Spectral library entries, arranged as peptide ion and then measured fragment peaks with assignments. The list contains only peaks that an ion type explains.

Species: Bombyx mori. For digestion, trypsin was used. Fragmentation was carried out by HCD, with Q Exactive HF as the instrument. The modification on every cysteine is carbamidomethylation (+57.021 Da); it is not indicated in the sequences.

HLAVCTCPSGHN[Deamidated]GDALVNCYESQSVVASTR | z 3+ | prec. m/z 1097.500
```text
136.0762 : 34% "imm Y"
175.1196 : 19% "y1"
223.1564 : 75% "a2"
251.1512 : 100% "b2"
304.1782 : 25% "b3-H2O"
322.1888 : 24% "b3"
421.2575 : 19% "b4"
434.2377 : 18% "y4"
533.3064 : 17% "y5"
719.4079 : 15% "y7"
754.3094 : 18% "b14²⁺"
789.8278 : 24% "b15²⁺"
842.3673 : 12% "b7"
846.3704 : 18% "b16²⁺"
895.9057 : 14% "b17²⁺"
934.5001 : 27% "y9"
1063.5449 : 23% "y10"
1083.4819 : 13% "b10"
1225.0608 : 13% "y23²⁺"
1226.6049 : 22% "y11"
1386.6381 : 17% "y12"
1500.6803 : 40% "y13"
1520.6643 : 21% "y28²⁺"
1599.7482 : 17% "y14"
```
Confidence: 0.90